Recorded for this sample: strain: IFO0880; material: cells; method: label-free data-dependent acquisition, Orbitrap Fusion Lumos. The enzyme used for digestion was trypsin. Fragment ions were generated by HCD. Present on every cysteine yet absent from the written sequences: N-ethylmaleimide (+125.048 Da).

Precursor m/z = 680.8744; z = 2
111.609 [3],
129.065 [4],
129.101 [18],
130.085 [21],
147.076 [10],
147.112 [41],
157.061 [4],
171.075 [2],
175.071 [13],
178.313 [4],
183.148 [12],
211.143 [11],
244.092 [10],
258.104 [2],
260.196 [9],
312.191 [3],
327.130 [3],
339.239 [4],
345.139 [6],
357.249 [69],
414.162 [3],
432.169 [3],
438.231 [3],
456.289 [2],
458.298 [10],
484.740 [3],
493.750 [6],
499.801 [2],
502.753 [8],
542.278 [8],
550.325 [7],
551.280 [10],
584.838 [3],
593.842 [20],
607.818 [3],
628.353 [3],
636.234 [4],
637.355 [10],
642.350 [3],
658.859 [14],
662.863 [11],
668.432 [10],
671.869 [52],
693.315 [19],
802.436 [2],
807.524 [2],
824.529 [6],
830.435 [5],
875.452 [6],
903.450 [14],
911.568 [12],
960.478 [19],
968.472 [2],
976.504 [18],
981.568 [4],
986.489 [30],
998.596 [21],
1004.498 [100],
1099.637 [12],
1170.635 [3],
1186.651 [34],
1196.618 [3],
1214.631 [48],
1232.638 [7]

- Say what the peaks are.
  147.112 → y1+ +K
260.196 → y2+ +L
357.249 → y3+ +P
458.298 → y4+ +T
668.432 → y6+ +PL
824.529 → y7+ +R
911.568 → y8+ +S
456.289 → y8++
998.596 → y9+ +S
499.801 → y9++
1099.637 → y10+ +T
550.325 → y10++
593.842 → y11++ +S
637.355 → y12++ +S
175.071 → b2+ +SS
693.315 → b7+
903.450 → b9+ +PL
1004.498 → b10+ +T
502.753 → b10++
551.280 → b11++ +P
1214.631 → b12+ +L
607.818 → b12++
129.101 → y1-H2O+
130.085 → y1-NH3+
339.239 → y3-H2O+
981.568 → y9-NH3+
584.838 → y11-H2O++
628.353 → y12-H2O++
157.061 → b2-H2O+
244.092 → b3-H2O+
345.139 → b4-H2O+
432.169 → b5-H2O+
986.489 → b10-H2O+
493.750 → b10-H2O++
542.278 → b11-H2O++
1196.618 → b12-H2O+
147.076 → a2+
875.452 → a9+
976.504 → a10+
671.869 → precursor-H2O++
183.148 → internal PL-CO
211.143 → internal PL
312.191 → internal PLT

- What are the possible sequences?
  SSSTSSRPLTPLK
P(correct): 0.99